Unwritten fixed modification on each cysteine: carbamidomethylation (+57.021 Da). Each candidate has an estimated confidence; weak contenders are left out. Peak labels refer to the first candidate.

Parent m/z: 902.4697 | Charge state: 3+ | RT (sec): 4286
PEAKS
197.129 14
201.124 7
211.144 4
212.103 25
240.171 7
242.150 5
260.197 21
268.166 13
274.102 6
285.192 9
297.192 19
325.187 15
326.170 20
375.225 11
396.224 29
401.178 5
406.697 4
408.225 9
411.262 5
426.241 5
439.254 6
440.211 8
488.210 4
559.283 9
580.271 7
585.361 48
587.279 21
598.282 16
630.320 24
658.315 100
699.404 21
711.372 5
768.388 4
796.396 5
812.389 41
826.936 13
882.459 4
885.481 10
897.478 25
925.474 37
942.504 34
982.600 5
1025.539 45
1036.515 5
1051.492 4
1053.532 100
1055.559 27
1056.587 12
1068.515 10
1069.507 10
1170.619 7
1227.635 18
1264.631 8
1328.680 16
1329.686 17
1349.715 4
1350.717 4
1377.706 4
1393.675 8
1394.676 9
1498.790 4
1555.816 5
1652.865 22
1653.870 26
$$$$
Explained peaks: 260.20 (y2); 375.23 (y3); 585.36 (y5); 699.40 (y6); 885.48 (y7); 942.50 (y8); 1170.62 (y10); 1227.64 (y11); 1328.68 (y12); 1498.79 (y14); 1555.82 (y15); 1652.87 (y16); 826.94 (y16 2+); 401.18 (b3); 488.21 (b4); 587.28 (b5); 658.32 (b6); 812.39 (b8); 406.70 (b8 2+); 925.47 (b9); 1053.53 (b10); 1264.63 (b13); 1377.71 (b14); 768.39 (b16 2+); 1036.52 (b10-NH3); 559.28 (a5); 630.32 (a6); 897.48 (a9); 1025.54 (a10); 1349.72 (a14); 211.14 (int(PL)); 212.10 (int(NP)); 242.15 (int(LQ)); 268.17 (int(VAP)); 274.10 (int(TGD)); 325.19 (int(NPL)); 326.17 (int(PLD)); 396.22 (int(PGLQ)); 439.25 (int(PLDI)); 440.21 (int(NPLD)); 1329.69 (y12 isotope); 1350.72 (a14 isotope); 1653.87 (y16 isotope)
Sequence: RDESVAPGLQPGGLTGDLGWNPLDIK
Est. probability: 99%
Formula: C119H189N33O39; Calculated mass: 2704.3820 Da; Matched intensity: 81%; Backbone bonds with an ion: 19 of 25; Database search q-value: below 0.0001; Protein: Uncharacterized protein (PTTT1_LOCUS32895, A0A8J9X8U2); Position in protein: 175-200; Residues whose order the peaks leave open: R1-E3, P7-G8, D17-L18, P22-L23, I25-K26

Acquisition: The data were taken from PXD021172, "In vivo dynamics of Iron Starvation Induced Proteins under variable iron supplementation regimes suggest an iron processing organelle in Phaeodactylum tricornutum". Organism of origin: Phaeodactylum tricornutum. Sample conditions: material: cells. Digestion of the proteins employed trypsin. MS/MS acquired on Q Exactive Plus.